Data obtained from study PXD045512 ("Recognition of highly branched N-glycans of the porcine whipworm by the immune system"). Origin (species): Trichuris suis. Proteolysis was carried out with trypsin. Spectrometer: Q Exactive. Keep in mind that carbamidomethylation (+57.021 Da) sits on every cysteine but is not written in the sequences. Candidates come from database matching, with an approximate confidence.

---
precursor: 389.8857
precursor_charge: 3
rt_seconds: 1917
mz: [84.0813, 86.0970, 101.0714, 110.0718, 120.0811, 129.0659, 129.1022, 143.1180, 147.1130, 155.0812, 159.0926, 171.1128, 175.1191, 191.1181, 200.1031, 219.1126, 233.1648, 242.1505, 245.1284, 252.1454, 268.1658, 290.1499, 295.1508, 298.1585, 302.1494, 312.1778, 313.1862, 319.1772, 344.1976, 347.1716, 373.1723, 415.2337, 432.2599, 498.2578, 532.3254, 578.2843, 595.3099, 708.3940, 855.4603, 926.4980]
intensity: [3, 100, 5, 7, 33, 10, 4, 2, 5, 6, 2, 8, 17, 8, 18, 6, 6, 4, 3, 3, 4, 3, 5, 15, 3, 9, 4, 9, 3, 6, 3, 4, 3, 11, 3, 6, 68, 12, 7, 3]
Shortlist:
1. IGAAFLPWHR (99%)
Mods: none; Theoretical neutral mass: 1166.6349 Da; Explained intensity: 86%; Source protein: Tyrosinase copper-binding domain-containing protein (M513_03173, A0A085N949); Protein positions: 186-195; Species: Trichuris suis; Precursor neutral mass: 1166.635 Da; Termini: one end was not made by the enzyme; Order not shown by the fragments: I1-G2
Annotated peaks: 175.1191 -> y1 | 312.1778 -> y2 | 498.2578 -> y3 | 595.3099 -> y4 | 298.1585 -> y4++ | 708.3940 -> y5 | 855.4603 -> y6 | 926.4980 -> y7 | 171.1128 -> b2 | 242.1505 -> b3 | 313.1862 -> b4 | 295.1508 -> y2-NH3 | 578.2843 -> y4-NH3 | 143.1180 -> a2 | 101.0714 -> GA-CO internal | 129.0659 -> GA internal | 191.1181 -> AF-CO internal | 200.1031 -> GAA internal | 219.1126 -> AF internal | 290.1499 -> AAF internal | 347.1716 -> GAAF internal | 86.0970 -> imm. L/I | 110.0718 -> imm. H | 120.0811 -> imm. F | 159.0926 -> imm. W